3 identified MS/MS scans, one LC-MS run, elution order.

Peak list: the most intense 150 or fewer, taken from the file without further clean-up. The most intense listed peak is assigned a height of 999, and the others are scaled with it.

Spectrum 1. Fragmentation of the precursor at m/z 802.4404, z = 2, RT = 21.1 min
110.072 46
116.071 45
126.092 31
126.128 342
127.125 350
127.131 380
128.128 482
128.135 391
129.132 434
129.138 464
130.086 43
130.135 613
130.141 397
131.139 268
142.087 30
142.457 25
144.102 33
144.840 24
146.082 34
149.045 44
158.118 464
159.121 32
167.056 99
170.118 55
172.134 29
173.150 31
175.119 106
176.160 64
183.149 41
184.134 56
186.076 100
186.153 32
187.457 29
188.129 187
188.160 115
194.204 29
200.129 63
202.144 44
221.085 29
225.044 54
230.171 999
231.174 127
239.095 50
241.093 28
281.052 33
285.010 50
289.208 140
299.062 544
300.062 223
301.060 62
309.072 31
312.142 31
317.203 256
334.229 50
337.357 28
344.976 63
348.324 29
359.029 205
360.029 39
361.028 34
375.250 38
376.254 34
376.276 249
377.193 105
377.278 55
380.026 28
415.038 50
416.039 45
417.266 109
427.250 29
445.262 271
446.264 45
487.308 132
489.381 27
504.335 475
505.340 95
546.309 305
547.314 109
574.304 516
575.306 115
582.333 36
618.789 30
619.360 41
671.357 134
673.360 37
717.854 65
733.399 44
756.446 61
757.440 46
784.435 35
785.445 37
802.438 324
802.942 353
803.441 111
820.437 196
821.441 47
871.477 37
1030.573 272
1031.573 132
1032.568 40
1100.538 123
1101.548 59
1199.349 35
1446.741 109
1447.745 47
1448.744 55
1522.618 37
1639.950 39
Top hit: (tmt)-SQEPISNDQK(tmt)
ID confidence: high
Modifications: a TMT 6/10/11-plex tag on the N-terminus and a TMT 6/10/11-plex tag on K10; Precursor error: +2.7 ppm; Protein: Protein LYRIC (Mtdh, Q80WJ7); Organism: Mus musculus; Residues whose order the peaks leave open: none
Fragment matches:
376.28  y1
504.34  y2
619.36  y3
733.40  y4
820.44  y5
1030.57  y7
317.20  b1
445.26  b2
574.30  b3
671.36  b4
784.44  b5
871.48  b6
1100.54  b8
487.31  y2-NH3
427.25  b2-H2O
289.21  a1
417.27  a2
546.31  a3
756.45  a5
802.44  parent^2
230.17  intact tag
126.13  tag reporter
127.13  tag reporter
127.13  tag reporter
128.13  tag reporter
128.14  tag reporter
129.13  tag reporter
129.14  tag reporter
130.14  tag reporter
130.14  tag reporter
131.14  tag reporter
231.17  intact tag M+1
377.28  y1 M+1
446.26  b2 M+1
505.34  y2 M+1
547.31  a3 M+1
575.31  b3 M+1
802.94  parent^2 M+1
803.44  parent^2 M+2
821.44  y5 M+1
1031.57  y7 M+1
1032.57  y7 M+2
1101.55  b8 M+1

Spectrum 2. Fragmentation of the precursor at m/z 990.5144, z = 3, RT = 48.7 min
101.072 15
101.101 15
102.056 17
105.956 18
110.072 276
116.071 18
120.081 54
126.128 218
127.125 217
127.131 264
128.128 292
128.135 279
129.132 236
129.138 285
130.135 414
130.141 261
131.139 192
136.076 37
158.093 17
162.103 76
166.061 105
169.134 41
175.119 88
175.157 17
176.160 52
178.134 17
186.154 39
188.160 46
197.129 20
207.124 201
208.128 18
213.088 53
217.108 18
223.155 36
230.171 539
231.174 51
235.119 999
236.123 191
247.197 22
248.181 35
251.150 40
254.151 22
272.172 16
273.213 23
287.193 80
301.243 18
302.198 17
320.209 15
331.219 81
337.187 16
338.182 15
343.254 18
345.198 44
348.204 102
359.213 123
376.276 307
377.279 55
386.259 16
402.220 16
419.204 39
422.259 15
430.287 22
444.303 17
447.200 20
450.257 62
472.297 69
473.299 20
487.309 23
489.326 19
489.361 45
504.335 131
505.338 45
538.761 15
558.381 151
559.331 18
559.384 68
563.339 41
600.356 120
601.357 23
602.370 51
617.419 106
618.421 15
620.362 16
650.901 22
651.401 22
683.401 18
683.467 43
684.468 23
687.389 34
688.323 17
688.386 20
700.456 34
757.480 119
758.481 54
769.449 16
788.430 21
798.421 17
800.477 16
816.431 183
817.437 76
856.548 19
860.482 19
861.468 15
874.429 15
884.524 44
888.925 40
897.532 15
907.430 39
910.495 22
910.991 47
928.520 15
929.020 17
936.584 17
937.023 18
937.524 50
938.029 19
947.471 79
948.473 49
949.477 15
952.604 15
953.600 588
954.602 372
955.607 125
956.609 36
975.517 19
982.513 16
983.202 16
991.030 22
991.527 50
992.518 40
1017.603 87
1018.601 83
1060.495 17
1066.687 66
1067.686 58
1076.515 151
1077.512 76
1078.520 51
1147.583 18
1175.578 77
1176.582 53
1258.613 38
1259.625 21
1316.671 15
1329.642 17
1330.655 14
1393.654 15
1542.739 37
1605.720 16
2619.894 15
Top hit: (tmt)-ELQSEMEVM(ox)APDPHLPVGM(ox)IQK(tmt)
ID confidence: high
Modifications: a TMT 6/10/11-plex tag on the N-terminus, oxidation on M9, oxidation on M19 and a TMT 6/10/11-plex tag on K22; Precursor error: +3.4 ppm; Protein: Leiomodin-3 (Lmod3, E9QA62); Organism: Mus musculus; Residues whose order the peaks leave open: M9-A10, P11-L15, P16-M19
Fragment matches:
376.28  y1
504.34  y2
617.42  y3
1017.60  y7
359.21  b1
472.30  b2
600.36  b3
687.39  b4
816.43  b5
947.47  b6
1076.52  b7
1175.58  b8
1393.65  b10
487.31  y2-NH3
700.46  y4-CH4SO
757.48  y5-CH4SO
856.55  y6-CH4SO
953.60  y7-CH4SO
1066.69  y8-CH4SO
798.42  b5-H2O
1258.61  b9-CH4SO
331.22  a1
444.30  a2
1147.58  a8
254.15  internal PVG
348.20  internal PHL
447.20  internal PDPH
101.07  Imm-Q
102.06  Imm-E
110.07  Imm-H
230.17  intact tag
126.13  tag reporter
127.13  tag reporter
127.13  tag reporter
128.13  tag reporter
128.14  tag reporter
129.13  tag reporter
129.14  tag reporter
130.14  tag reporter
130.14  tag reporter
131.14  tag reporter
231.17  intact tag M+1
377.28  y1 M+1
473.30  b2 M+1
505.34  y2 M+1
601.36  b3 M+1
618.42  y3 M+1
688.39  b4 M+1
758.48  y5-CH4SO M+1
817.44  b5 M+1
948.47  b6 M+1
949.48  b6 M+2
954.60  y7-CH4SO M+1
955.61  y7-CH4SO M+2
956.61  y7-CH4SO M+3
1018.60  y7 M+1
1067.69  y8-CH4SO M+1
1077.51  b7 M+1
1078.52  b7 M+2
1176.58  b8 M+1
1259.63  b9-CH4SO M+1

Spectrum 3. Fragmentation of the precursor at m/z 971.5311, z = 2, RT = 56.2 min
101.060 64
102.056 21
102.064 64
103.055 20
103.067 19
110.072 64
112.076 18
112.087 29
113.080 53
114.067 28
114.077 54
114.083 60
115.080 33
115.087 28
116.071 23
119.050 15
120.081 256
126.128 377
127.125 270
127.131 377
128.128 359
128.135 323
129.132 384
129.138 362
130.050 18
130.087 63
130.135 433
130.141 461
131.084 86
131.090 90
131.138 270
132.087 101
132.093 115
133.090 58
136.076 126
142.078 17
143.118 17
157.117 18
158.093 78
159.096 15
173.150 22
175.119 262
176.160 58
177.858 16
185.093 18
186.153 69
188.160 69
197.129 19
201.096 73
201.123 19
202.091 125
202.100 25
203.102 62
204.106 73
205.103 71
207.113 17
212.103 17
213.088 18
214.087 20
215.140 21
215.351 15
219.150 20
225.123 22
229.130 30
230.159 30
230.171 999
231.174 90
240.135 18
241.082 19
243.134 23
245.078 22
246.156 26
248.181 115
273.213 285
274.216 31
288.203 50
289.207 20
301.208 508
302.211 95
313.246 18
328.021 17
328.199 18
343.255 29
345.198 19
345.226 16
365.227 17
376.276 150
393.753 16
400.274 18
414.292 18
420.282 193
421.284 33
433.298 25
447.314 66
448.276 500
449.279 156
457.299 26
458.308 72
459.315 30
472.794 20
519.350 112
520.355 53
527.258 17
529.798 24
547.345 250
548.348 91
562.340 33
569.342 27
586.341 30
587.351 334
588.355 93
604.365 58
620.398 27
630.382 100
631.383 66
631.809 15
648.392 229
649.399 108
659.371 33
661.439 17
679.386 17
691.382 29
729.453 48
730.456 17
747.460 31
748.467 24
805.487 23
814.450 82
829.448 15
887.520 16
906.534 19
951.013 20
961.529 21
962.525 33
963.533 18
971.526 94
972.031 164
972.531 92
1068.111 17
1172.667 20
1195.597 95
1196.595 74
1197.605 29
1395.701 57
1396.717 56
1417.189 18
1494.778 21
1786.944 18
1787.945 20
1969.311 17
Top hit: (tmt)-AFVTVGTTSFDELVAR
ID confidence: high
Modifications: a TMT 6/10/11-plex tag on the N-terminus; Precursor error: +3.4 ppm; Protein: UDP-N-acetylglucosamine transferase subunit ALG13 (Alg13, Q9D8C3); Organism: Mus musculus; Residues whose order the peaks leave open: G6-D11
Fragment matches:
175.12  y1
246.16  y2
345.23  y3
458.31  y4
587.35  y5
1195.60  y11
1395.70  y13
1494.78  y14
301.21  b1
448.28  b2
547.35  b3
648.39  b4
747.46  b5
158.09  y1-NH3
229.13  y2-NH3
328.20  y3-NH3
569.34  y5-H2O
630.38  b4-H2O
729.45  b5-H2O
887.52  b7-H2O
273.21  a1
420.28  a2
519.35  a3
620.40  a4
962.53  parent-H2O^2
971.53  parent^2
185.09  internal TT-H2O
201.12  internal VT
203.10  internal TT
215.14  internal EL-CO
225.12  internal EL-H2O
243.13  internal EL
245.08  internal DE
102.06  Imm-E
112.09  Imm-R-NH3
120.08  Imm-F
230.17  intact tag
126.13  tag reporter
127.13  tag reporter
127.13  tag reporter
128.13  tag reporter
128.14  tag reporter
129.13  tag reporter
129.14  tag reporter
130.14  tag reporter
130.14  tag reporter
131.14  tag reporter
159.10  y1-NH3 M+1
231.17  intact tag M+1
274.22  a1 M+1
302.21  b1 M+1
421.28  a2 M+1
449.28  b2 M+1
459.32  y4 M+1
520.36  a3 M+1
548.35  b3 M+1
588.36  y5 M+1
631.38  b4-H2O M+1
649.40  b4 M+1
730.46  b5-H2O M+1
748.47  b5 M+1
972.03  parent^2 M+1
972.53  parent^2 M+2
1196.60  y11 M+1
1197.61  y11 M+2

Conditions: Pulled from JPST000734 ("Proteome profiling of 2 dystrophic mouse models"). This one is from Mus musculus. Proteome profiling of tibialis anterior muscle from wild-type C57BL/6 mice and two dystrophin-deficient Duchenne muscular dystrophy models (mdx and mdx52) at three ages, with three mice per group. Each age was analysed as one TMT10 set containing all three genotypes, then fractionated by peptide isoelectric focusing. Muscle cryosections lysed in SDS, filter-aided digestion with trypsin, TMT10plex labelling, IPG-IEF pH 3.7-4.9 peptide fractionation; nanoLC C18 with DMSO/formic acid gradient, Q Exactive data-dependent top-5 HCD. The digest was prepared with trypsin. Fragmentation by HCD; spectra measured on Q Exactive.